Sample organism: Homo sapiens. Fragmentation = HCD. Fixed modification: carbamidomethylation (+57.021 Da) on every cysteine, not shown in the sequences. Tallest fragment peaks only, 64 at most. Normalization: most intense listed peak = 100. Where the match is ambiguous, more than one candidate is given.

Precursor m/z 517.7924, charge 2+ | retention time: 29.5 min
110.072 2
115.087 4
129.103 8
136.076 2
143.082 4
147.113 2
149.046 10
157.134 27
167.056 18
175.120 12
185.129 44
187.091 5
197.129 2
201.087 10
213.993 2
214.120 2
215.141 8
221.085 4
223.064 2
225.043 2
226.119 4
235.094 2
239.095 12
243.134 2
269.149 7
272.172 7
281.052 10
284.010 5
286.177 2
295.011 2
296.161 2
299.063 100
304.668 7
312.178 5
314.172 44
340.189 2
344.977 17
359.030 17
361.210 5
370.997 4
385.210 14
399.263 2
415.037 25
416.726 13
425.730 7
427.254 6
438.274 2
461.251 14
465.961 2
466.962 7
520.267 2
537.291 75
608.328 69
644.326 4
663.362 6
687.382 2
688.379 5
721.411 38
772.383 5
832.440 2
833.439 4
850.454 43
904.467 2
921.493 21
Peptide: IAEIAPQHR
Confidence: 99%
Elemental formula: C45H75N15O13 | Error: +3.3 ppm | Share of listed intensity explained: 62% | Bond coverage: 7 of 8 | Organism: Homo sapiens | Measured neutral mass: 1033.570 Da | Order not fixed by the main ion series: P6-Q7
Annotated peaks: 110.072 H immonium | 157.134 a2 | 175.120 y1 | 185.129 b2 | 201.087 int AE | 215.141 int EI-CO | 226.119 int PQ | 243.134 int EI | 269.149 y4++ | 286.177 a3 | 296.161 b3-H2O | 304.668 y5++ | 312.178 y2 | 314.172 b3 | 361.210 y6++ | 385.210 int AEIA | 399.263 a4 | 416.726 y7-H2O++ | 425.730 y7++ | 427.254 b4 | 461.251 y8++ | 520.267 y4-NH3 | 537.291 y4 | 608.328 y5 | 721.411 y6 | 832.440 y7-H2O | 850.454 y7 | 904.467 y8-NH3 | 921.493 y8